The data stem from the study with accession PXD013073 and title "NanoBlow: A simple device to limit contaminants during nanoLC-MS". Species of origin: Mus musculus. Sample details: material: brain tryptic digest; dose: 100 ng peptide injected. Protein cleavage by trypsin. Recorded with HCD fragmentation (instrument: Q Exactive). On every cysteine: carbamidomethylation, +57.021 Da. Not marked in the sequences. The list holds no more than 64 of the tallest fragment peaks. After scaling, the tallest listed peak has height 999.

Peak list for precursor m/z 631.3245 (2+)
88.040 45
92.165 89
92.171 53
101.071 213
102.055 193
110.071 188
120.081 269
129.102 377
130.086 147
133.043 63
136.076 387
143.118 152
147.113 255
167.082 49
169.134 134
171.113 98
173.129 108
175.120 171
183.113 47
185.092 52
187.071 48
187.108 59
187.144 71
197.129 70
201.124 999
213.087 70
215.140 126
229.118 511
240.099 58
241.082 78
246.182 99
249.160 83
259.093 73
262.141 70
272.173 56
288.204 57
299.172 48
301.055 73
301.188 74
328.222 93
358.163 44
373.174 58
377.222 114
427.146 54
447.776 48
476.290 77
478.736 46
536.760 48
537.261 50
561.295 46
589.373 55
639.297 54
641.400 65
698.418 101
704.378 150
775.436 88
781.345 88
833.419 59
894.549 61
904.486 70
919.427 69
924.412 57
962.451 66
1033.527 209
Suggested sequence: VEEEGEIVMVK (confidence 99%)
Modifications: none; Chemical formula: C54H92N12O20S; Calculated mass: 1260.6272 Da; Precursor error: +5.8 ppm; Protein's organism: Mus musculus; Observed mass: 1260.634 Da; Order taken from the database: V1-E2, G5-E6
Marked peaks:
102.055  immonium E
129.102  y1-H2O
130.086  y1-NH3
147.113  y1
201.124  a2
229.118  b2
246.182  y2
358.163  b3
377.222  y3
476.290  y4
589.373  y5
775.436  y7
904.486  y8
1033.527  y9